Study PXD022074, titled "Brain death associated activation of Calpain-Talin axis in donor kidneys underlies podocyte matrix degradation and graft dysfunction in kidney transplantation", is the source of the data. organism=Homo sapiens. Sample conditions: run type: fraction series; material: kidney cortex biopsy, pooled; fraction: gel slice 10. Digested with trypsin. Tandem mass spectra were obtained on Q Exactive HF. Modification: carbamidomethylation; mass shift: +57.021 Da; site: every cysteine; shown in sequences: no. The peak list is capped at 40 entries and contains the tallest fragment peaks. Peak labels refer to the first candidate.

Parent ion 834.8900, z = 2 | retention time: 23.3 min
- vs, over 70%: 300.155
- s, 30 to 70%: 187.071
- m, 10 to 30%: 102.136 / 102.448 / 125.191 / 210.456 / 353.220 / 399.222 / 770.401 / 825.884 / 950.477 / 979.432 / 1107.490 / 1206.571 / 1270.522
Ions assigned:
- 187.071: b2
- 300.155: b3
- 399.222: b4
- 825.884: precursor-H2O²⁺
Peptide: EGIVVESNHDSHM[Oxidation]AK
Probability correct: 60%